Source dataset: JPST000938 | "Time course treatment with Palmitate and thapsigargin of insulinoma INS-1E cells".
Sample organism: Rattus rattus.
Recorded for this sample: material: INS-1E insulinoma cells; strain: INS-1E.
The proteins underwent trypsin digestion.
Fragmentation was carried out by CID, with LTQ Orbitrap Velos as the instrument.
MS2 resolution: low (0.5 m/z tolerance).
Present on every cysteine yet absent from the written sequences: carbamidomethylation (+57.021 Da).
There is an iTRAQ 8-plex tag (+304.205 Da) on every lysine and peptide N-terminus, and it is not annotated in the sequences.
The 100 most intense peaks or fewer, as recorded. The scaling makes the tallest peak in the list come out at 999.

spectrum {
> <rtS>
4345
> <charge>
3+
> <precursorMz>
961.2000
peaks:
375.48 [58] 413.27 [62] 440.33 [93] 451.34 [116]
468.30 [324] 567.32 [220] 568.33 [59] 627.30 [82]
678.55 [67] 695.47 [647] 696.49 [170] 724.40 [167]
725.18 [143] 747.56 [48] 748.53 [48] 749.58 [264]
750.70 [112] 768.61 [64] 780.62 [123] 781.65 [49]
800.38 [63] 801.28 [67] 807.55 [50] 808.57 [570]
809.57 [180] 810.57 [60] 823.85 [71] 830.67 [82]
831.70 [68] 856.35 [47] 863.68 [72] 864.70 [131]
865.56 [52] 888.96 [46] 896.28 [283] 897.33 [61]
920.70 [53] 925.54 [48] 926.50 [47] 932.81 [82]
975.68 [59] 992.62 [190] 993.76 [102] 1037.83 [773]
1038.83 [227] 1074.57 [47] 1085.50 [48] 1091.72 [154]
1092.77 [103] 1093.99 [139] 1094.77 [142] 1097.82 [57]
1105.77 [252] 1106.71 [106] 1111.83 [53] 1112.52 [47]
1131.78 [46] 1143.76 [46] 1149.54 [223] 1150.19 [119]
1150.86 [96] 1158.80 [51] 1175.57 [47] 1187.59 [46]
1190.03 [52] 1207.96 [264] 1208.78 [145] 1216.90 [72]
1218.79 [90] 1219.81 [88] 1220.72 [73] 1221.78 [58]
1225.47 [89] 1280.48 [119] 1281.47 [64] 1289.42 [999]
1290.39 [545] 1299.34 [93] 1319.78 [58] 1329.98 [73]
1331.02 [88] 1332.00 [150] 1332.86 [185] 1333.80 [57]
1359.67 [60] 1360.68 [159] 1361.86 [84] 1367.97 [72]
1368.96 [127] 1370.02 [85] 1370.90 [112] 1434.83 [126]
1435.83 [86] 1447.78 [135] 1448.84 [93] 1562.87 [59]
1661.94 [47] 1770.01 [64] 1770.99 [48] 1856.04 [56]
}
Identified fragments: 451.34 y1 +K, 678.55 y3 +AR, 749.58 y4 +A, 375.48 y4^2, 864.70 y5 +D, 992.62 y6 +Q, 1105.77 y7 +L, 1218.79 y8 +L, 1447.78 y10 +TQ, 724.40 y10^2, 1562.87 y11 +D, 1661.94 y12 +V, 896.28 y13^2 +E, 1037.83 y16^2 +PAD, 1207.96 y19^2 +VQL, 468.30 b1 +Y, 567.32 b2 +V, 695.47 b3 +Q, 808.57 b4 +L, 1091.72 b7 +PAD, 1220.72 b8 +E, 1319.78 b9 +V, 1434.83 b10 +D, 768.61 b11^2 +T, 888.96 b13^2 +QL, 975.68 y6-NH3, 1074.57 b7-NH3, 440.33 a1, 568.33 b2+i, 696.49 b3+i, 750.70 y4+i, 809.57 b4+i, 865.56 y5+i, 993.76 y6+i, 1092.77 b7+i, 1106.71 y7+i, 1221.78 b8+i, 1435.83 b10+i, 1448.84 y10+i
Candidate: YVQLPADEVDTQLLQDAARK
Assignment confidence: 99%
Also possible: -
Theoretical neutral mass: 2880.5806 Da
Bonds covered: 16 of 19